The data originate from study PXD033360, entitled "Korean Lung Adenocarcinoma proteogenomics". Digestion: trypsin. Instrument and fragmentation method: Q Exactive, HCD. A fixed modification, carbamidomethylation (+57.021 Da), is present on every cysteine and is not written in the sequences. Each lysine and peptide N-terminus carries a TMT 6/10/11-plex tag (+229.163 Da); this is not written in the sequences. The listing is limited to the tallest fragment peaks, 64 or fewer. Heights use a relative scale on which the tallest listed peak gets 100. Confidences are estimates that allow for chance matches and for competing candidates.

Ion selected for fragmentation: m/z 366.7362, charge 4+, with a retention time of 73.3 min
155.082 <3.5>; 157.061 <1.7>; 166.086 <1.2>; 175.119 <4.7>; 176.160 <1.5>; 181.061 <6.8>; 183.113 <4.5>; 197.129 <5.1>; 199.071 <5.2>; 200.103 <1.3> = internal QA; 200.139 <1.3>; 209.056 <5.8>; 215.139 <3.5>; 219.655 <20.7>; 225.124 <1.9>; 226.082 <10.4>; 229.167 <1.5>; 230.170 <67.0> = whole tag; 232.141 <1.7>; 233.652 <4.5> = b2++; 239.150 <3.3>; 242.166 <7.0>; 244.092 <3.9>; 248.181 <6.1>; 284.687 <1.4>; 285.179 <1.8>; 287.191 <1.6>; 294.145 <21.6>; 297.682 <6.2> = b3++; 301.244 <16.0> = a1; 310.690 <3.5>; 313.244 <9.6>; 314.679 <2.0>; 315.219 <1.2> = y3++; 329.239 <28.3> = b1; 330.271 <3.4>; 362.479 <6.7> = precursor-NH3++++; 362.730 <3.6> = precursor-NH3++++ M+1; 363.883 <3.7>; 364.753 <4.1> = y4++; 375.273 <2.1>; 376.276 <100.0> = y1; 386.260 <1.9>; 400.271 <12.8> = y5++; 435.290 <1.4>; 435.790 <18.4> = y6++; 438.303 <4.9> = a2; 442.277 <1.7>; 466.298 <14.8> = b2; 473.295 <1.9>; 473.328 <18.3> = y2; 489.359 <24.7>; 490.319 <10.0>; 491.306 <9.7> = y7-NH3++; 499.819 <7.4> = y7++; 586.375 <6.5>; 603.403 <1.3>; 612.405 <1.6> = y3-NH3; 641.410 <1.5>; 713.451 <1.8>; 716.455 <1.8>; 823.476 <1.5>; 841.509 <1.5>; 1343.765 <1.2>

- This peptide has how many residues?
  Its length is 9 residues.

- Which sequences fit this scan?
  VHQAAVRPK
Confidence in the match: high

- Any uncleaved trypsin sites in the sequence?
  None present.

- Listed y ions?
  y1, y2, y3, y4, y5, y6 and y7.

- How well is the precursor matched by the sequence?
  The calculated m/z comes out at 366.7357, for an error of +1.3 ppm.

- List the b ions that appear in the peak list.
  b1, b2 and b3.